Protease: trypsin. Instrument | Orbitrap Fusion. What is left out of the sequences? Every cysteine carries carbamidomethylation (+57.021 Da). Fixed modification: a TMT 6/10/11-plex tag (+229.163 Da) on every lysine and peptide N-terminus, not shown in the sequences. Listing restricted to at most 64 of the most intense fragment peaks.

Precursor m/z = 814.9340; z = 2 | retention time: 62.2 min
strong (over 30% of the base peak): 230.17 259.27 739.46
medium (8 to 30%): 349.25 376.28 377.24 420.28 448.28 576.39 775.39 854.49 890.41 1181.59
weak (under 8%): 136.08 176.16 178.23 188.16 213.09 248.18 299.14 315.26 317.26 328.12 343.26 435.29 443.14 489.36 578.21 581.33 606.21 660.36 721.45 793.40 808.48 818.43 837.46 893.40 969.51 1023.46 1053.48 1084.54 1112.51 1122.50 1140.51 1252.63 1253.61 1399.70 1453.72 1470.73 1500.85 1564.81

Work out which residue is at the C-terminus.
K, that is, lysine.

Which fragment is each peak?
230.17 intact tag | 739.46 y4 | 377.24 b1 | 448.28 b2 | 376.28 y1 | 890.41 b6 | 349.25 a1 | 576.39 y3 | 775.39 b5 | 420.28 a2 | 854.49 y5 | 1181.59 y8 | 660.36 b4 | 489.36 y2 | 969.51 y6 | 443.14 int PDDN(+0.98) | 328.12 int PDD | 1140.51 b8 | 1252.63 y9 | 1053.48 b7 | 1084.54 y7 | 136.08 immonium Y | 606.21 int PDDN(+0.98)Y | 1122.50 b8-H2O | 721.45 y4-H2O | 1112.51 a8 | 213.09 int PD | 837.46 y5-NH3

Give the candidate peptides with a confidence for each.
FAPDDN(+0.98)YSIK
How sure: 99%